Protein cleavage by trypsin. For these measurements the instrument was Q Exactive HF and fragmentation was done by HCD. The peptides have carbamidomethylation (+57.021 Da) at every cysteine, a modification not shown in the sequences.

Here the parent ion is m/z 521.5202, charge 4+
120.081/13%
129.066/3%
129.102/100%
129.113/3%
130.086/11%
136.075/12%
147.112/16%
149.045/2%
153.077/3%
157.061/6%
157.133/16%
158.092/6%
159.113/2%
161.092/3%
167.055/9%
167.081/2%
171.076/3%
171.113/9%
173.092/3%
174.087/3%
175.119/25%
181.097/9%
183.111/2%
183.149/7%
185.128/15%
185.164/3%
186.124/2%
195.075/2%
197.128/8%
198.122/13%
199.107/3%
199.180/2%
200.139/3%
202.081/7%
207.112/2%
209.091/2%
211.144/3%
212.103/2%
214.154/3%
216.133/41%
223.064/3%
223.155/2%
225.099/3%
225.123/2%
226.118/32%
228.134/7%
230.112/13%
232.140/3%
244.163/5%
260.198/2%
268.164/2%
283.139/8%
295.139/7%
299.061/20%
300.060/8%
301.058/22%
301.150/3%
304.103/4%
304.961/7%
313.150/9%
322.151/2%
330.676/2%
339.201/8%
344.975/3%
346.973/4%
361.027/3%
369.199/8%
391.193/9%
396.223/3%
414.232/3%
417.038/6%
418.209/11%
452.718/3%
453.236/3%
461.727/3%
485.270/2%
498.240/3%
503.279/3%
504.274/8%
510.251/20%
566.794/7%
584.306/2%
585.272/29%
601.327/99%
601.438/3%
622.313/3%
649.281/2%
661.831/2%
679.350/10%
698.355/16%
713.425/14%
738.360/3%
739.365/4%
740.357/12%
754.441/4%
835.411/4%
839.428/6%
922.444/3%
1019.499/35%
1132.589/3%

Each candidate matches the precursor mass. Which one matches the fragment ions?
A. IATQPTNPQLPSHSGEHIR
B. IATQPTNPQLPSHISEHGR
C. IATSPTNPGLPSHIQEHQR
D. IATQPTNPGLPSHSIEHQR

B; IATQPTNPQLPSHISEHGR.

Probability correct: 99%
Peak annotations:
1019.499	y9
585.272	y5
175.119	y1
510.251	y9++
157.133	a2
698.355	y6
185.128	b2
418.209	y7++
679.350	y12++
313.150	internal-PTN
283.139	internal-ATQ-H2O
369.199	y3
339.201	internal-PQL
295.139	internal-PTN-H2O
566.794	y10++
158.092	y1-NH3
835.411	y7
461.727	y8++
232.140	y2
396.223	b4-H2O
453.236	y12+++
922.444	y8
622.313	y11-NH3++
498.240	y4
1132.589	y10
414.232	b4
129.113	Imm-R
452.718	y8-H2O++
301.150	internal-ATQ
268.164	b3-H2O
322.151	internal-PSH